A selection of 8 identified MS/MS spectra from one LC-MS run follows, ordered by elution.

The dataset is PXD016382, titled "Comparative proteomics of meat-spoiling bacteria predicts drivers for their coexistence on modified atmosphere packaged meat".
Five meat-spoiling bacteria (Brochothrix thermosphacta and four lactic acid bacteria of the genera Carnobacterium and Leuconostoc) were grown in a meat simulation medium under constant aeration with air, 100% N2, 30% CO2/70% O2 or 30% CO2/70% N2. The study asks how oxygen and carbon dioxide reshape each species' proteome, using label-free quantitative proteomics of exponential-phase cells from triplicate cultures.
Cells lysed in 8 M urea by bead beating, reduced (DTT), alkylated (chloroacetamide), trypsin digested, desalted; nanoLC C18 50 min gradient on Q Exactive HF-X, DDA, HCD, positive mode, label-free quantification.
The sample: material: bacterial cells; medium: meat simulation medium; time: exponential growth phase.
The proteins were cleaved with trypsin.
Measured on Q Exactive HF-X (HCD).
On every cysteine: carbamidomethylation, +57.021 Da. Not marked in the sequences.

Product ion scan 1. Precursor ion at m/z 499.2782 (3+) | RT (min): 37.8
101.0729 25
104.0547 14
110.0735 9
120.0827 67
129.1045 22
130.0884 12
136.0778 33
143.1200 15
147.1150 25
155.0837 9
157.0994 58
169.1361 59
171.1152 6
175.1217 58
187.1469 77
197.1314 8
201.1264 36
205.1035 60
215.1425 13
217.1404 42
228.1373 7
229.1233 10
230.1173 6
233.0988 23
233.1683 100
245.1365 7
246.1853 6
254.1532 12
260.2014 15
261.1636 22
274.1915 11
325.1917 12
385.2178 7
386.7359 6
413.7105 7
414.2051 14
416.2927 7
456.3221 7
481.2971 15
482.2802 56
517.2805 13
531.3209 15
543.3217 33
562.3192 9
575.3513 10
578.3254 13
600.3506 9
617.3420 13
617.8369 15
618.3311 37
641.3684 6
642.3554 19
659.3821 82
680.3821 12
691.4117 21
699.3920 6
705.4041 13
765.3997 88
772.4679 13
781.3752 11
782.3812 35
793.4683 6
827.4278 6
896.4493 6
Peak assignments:
mz,ion
147.1150,y1
260.2014,y2
543.3217,y5
680.3821,y6
793.4683,y7
562.3192,y10(2+)
245.1365,b2
129.1045,y1-18
130.0884,y1-17
617.3420,y11-18(2+)
617.8369,y11-17(2+)
217.1404,a2
101.0729,Imm-Q
104.0547,Imm-M
110.0735,Imm-H
Potential peptides:
- LMQTTQLHPGELK: very likely, 90%
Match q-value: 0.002

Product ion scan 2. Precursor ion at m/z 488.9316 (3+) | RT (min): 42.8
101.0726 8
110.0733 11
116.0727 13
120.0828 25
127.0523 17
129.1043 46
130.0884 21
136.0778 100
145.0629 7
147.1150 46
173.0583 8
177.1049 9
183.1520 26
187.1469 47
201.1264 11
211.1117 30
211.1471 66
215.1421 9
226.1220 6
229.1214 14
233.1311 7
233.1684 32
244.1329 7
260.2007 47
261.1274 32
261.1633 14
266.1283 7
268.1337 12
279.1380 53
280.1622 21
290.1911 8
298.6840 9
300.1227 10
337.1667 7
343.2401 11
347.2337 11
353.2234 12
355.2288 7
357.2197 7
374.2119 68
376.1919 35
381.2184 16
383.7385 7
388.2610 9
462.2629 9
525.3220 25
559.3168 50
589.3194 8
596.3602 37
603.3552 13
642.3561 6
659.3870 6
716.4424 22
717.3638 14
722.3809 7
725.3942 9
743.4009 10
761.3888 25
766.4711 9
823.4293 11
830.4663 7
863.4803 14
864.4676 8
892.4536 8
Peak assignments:
mz,ion
147.1150,y1
260.2007,y2
347.2337,y3
462.2629,y4
559.3168,y5
280.1622,y5(2+)
722.3809,y6
823.4293,y7
173.0583,b2
642.3561,b6
743.4009,b7
129.1043,y1-18
130.0884,y1-17
268.1337,b3-18
725.3942,b7-18
145.0629,a2
300.1227,int. PDS
343.2401,int. KIT
357.2197,int. LDK
136.0778,Imm-Y
Potential peptides:
- GDLDKITYPDSIK: near certain, 99%
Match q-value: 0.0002

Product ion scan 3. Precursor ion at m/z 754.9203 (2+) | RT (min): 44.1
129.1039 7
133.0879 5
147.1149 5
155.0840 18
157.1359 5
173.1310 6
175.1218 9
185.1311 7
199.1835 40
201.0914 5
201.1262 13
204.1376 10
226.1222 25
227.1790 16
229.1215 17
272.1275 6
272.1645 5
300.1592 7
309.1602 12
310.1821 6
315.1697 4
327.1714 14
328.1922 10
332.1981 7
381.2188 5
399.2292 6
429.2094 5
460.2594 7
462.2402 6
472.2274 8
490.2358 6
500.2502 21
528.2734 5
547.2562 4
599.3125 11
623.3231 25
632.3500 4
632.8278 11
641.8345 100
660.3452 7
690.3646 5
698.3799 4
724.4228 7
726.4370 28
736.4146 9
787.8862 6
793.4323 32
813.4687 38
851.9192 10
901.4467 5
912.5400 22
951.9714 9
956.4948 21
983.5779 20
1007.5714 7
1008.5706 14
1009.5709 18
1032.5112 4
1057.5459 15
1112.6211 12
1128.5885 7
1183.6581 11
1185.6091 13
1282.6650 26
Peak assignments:
mz,ion
147.1149,y1
204.1376,y2
332.1981,y3
460.2594,y4
623.3231,y5
736.4146,y6
793.4323,y7
956.4948,y8
1057.5459,y9
1128.5885,y10
1185.6091,y11
1282.6650,y12
641.8345,y12(2+)
698.3799,y13(2+)
227.1790,b2
129.1039,y1-18
315.1697,y3-17
632.8278,y12-18(2+)
199.1835,a2
155.0840,int. PG
226.1222,int. PGA
327.1714,int. PGAT
462.2402,int. GIYQ
490.2358,int. PGATY
547.2562,int. PGATYG
Potential peptides:
- IIPGATYGIYQQGK: near certain, 99%
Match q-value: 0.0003

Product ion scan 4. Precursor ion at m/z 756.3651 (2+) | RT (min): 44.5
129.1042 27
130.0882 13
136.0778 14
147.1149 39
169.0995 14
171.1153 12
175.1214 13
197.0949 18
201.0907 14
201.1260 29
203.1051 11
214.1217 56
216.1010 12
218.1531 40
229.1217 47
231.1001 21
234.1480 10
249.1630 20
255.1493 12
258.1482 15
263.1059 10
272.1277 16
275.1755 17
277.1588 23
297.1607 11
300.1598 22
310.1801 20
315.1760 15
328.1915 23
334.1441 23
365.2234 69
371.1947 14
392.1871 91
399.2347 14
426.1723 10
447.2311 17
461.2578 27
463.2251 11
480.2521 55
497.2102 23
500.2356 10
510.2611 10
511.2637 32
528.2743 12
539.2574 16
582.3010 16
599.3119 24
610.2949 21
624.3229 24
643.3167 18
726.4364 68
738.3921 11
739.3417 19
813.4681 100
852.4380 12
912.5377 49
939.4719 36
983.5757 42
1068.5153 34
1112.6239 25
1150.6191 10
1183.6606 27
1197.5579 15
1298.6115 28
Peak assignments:
mz,ion
147.1149,y1
275.1755,y2
461.2578,y3
624.3229,y4
852.4380,y6
939.4719,y7
1068.5153,y8
1197.5579,y9
1298.6115,y10
214.1217,b2
129.1042,y1-18
130.0882,y1-17
258.1482,y2-17
197.0949,b2-17
297.1607,b3-18
392.1871,int. LDY
136.0778,Imm-Y
Potential peptides:
- VNTEESLDYWQK: near certain, 99%
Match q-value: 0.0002

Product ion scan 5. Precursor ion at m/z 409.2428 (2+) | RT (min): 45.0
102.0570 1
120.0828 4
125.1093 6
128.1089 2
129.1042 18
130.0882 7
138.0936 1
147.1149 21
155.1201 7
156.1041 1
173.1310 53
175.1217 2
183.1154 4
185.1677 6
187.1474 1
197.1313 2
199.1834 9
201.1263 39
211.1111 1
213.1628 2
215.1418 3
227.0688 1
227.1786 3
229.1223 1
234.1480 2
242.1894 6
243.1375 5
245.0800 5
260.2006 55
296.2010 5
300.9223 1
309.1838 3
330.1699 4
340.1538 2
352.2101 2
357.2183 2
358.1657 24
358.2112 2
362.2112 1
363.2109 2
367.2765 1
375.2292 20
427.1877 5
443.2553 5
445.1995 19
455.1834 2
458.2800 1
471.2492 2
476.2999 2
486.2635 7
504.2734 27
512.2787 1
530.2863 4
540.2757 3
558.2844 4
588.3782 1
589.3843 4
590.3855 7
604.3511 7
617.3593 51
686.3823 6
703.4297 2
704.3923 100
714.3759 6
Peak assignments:
mz,ion
147.1149,y1
260.2006,y2
375.2292,y3
504.2734,y4
617.3593,y5
309.1838,y5(2+)
704.3923,y6
201.1263,b2
443.2553,b4
558.2844,b5
129.1042,y1-18
130.0882,y1-17
242.1894,y2-18
357.2183,y3-18
486.2635,y4-18
686.3823,y6-18
183.1154,b2-18
296.2010,b3-18
540.2757,b5-18
173.1310,a2
530.2863,a5
215.1418,int. IE-28
227.0688,int. ED-18
229.1223,int. DL
243.1375,int. IE
245.0800,int. ED
330.1699,int. SIE
340.1538,int. IED-18
358.1657,int. IED
445.1995,int. SIED
471.2492,int. IEDL
102.0570,Imm-E
Potential peptides:
- LSIEDLK: near certain, 99%
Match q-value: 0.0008

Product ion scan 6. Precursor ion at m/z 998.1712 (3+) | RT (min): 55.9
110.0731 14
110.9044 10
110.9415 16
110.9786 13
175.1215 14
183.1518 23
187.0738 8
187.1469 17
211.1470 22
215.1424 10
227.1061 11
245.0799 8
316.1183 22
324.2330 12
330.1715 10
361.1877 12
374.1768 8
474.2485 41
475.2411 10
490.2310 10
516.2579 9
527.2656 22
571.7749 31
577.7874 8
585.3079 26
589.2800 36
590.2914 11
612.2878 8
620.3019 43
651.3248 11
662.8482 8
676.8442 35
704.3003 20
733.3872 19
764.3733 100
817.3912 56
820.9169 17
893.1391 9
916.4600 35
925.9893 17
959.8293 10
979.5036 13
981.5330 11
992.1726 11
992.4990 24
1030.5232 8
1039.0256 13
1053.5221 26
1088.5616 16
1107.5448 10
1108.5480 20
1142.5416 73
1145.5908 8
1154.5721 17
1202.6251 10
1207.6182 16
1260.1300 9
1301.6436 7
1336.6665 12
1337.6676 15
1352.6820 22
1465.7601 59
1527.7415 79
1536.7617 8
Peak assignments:
mz,ion
175.1215,y1
474.2485,y4
589.2800,y5
704.3003,y6
817.3912,y7
916.4600,y8
1053.5221,y9
527.2656,y9(2+)
1154.5721,y10
577.7874,y10(2+)
1301.6436,y11
651.3248,y11(2+)
1527.7415,y13
764.3733,y13(2+)
820.9169,y14(2+)
925.9893,y16(2+)
893.1391,y24(3+)
959.8293,y26(3+)
187.0738,b2
316.1183,b3
585.3079,b5
1142.5416,b11
571.7749,b11(2+)
620.3019,b12(2+)
1352.6820,b13
676.8442,b13(2+)
1465.7601,b14
733.3872,b14(2+)
1039.0256,b19(2+)
1088.5616,b20(2+)
1202.6251,b22(2+)
1260.1300,b23(2+)
361.1877,b7-18(2+)
1336.6665,b25-18(2+)
992.1726,precursor-18(3+)
992.4990,precursor-17(3+)
183.1518,int. PL-28
211.1470,int. PL
227.1061,int. PE
324.2330,int. PLL
374.1768,int. PEF
612.2878,int. PEFTH
110.0731,Imm-H
Potential peptides:
- DAEIRPGSMGQPLLPEFTHVIDDNGQR: near certain, 99%
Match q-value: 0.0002

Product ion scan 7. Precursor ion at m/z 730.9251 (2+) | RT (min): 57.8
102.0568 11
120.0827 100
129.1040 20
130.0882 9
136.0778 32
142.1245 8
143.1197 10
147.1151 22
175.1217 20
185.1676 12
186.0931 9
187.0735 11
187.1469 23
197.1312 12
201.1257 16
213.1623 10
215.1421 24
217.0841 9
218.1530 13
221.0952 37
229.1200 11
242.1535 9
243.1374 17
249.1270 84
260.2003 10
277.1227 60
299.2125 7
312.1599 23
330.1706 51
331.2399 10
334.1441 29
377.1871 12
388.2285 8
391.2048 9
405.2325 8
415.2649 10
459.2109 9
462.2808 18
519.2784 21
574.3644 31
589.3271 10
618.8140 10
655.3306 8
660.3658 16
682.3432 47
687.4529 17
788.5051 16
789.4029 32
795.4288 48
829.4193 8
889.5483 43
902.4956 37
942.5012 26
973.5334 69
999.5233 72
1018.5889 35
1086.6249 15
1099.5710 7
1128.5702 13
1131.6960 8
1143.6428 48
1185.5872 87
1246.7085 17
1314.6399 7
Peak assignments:
mz,ion
147.1151,y1
218.1530,y2
331.2399,y3
574.3644,y6
687.4529,y7
788.5051,y8
889.5483,y9
1018.5889,y10
1246.7085,y12
215.1421,b2
330.1706,b3
129.1040,y1-18
130.0882,y1-17
201.1257,y2-17
197.1312,b2-18
312.1599,b3-18
187.1469,a2
102.0568,Imm-E
Potential peptides:
- LTDLETTIGSVIAK: near certain, 99%
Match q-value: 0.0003
Apparently also in the isolation window: FEGEGFLYNMVR [z=2] - y1 175.1217, b2 277.1227, b3 334.1441, y3 405.2325, y4 519.2784, y5 682.3432, y6 795.4288, y7 942.5012, y8 999.5233, y9 1128.5702, y10 1185.5872, y11 1314.6399

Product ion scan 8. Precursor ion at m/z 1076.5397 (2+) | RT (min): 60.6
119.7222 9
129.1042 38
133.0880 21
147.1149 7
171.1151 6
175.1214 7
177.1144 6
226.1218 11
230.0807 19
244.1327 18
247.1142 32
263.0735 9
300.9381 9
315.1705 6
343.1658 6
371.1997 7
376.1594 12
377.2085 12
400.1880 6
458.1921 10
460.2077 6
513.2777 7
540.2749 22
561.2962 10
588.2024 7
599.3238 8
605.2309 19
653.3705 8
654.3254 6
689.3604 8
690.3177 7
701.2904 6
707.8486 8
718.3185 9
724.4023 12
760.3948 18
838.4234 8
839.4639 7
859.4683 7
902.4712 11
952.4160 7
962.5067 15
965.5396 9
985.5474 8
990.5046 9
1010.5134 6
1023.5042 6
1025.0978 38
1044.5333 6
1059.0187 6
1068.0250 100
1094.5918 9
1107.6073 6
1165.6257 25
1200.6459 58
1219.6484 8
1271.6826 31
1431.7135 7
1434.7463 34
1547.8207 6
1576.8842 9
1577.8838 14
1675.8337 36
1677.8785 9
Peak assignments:
mz,ion
147.1149,y1
561.2962,y5
689.3604,y6
760.3948,y7
859.4683,y8
990.5046,y9
1200.6459,y11
1271.6826,y12
1434.7463,y13
1547.8207,y14
230.0807,b2
343.1658,b3
458.1921,b4
605.2309,b5
718.3185,b6
952.4160,b8
129.1042,y1-18
244.1327,y2-18
1010.5134,y18-17(2+)
588.2024,b5-17
701.2904,b6-17
315.1705,a3
690.3177,a6
1044.5333,precursor-64(2+)
1068.0250,precursor-17(2+)
171.1151,int. VA
263.0735,int. DM[Oxidation]
376.1594,int. IDM[Oxidation]
Potential peptides:
- DNIDM[Oxidation]IYAPIMVAQGELDK: near certain, 99%
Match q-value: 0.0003